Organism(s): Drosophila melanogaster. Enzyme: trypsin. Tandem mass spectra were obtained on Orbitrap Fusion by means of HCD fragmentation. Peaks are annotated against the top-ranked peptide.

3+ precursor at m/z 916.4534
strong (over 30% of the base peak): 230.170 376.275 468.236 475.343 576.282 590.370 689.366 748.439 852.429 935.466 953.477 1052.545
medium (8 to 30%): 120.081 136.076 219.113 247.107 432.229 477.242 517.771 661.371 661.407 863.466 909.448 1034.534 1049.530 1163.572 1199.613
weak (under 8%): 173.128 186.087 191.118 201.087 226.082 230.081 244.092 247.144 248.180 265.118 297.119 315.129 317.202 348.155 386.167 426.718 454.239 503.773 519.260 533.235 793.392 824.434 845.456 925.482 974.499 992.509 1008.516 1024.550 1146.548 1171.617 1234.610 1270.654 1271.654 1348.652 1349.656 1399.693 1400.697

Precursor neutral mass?
With 1.00728 as the proton mass, (m/z − 1.00728) × 3 = 2746.338 Da.

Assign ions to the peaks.
* 376.275 = y1
* 475.343 = y2
* 590.370 = y3
* 661.407 = y4
* 748.439 = y5
* 863.466 = y6
* 992.509 = y7
* 1049.530 = y8
* 1163.572 = y9
* 1234.610 = y10
* 1348.652 = y11
* 317.202 = b1
* 432.229 = b2
* 519.260 = b3
* 576.282 = b4
* 689.366 = b5
* 852.429 = b6
* 953.477 = b7
* 1052.545 = b8
* 1199.613 = b9
* 1270.654 = b10
* 1399.693 = b11
* 845.456 = y6-H2O
* 974.499 = y7-H2O
* 1146.548 = y9-NH3
* 935.466 = b7-H2O
* 1034.534 = b8-H2O
* 661.371 = a5
* 824.434 = a6
* 925.482 = a7
* 1024.550 = a8
* 1171.617 = a9
* 186.087 = int NA
* 191.118 = int FA-CO
* 201.087 = int AE
* 219.113 = int FA
* 226.082 = int EN-H2O
* 244.092 = int EN
* 247.107 = int YT-H2O
* 247.144 = int VF
* 265.118 = int YT
* 297.119 = int AEN-H2O
* 315.129 = int AEN
* 348.155 = int FAE
* 386.167 = int AENA
* 120.081 = F immonium
* 136.076 = Y immonium
* 230.170 = tag ion
* 1271.654 = b10 iso1
* 1349.656 = y11 iso1
* 1400.697 = b11 iso1

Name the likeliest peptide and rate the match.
{"[+229.1629]-SDSGIYTVFAENANGEDSADVK[+229.1629]": "confident, 99%"}

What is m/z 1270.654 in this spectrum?
m/z 1270.654 is assigned as b10, that is, the first 10 residues (SDSGIYTVFA), charge 1+.

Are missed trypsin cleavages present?
Zero.

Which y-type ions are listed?
y1, y2, y3, y4, y5, y6, y7, y8, y9, y10 and y11.

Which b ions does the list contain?
b1, b2, b3, b4, b5, b6, b7, b8, b9, b10 and b11.